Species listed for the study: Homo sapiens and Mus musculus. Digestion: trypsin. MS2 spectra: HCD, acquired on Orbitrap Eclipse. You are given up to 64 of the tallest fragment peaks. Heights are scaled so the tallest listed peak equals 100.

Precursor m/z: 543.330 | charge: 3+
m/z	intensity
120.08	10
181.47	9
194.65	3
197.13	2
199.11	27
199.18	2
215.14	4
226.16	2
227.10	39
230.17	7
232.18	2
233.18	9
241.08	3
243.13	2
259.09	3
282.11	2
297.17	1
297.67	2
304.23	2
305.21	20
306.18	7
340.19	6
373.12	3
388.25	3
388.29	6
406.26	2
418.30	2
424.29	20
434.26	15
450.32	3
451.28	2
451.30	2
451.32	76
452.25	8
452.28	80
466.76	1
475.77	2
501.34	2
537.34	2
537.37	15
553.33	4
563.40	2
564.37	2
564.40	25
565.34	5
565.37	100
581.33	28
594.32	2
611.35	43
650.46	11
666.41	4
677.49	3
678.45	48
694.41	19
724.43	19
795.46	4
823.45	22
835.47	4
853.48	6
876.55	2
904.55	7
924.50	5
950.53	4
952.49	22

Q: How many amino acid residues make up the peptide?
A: Peptide length = 8 residues.

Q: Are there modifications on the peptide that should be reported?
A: Yes. Modification list: a TMTpro tag on the N-terminus, carbamidomethylation on C7 and a TMTpro tag on K8.

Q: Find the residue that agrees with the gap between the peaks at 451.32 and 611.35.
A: The residue matching the gap of 160.03 is cysteine (C) with carbamidomethylation, residue mass 160.03.

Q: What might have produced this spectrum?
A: [TMTpro]-FLIPELC[Carbamidomethyl]K[TMTpro] (99%)

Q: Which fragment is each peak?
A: immonium F at 120.08, internal-PE-28 at 199.11, internal-EL-28 at 215.14, y1(2+) at 226.16, internal-PE at 227.10, internal-EL at 243.13, y2-17(2+) at 297.67, intact tag at 305.21, y2(2+) at 306.18, internal-IPE at 340.19, a1 at 424.29, y1 at 451.32, b1 at 452.28, y5-18(2+) at 466.76, y5(2+) at 475.77, a2 at 537.37, b2 at 565.37, y2-17 at 594.32, y2 at 611.35, a3 at 650.46, b3 at 678.45, y3 at 724.43, y4-18 at 835.47, y4 at 853.48, a5 at 876.55, b5 at 904.55, y5 at 950.53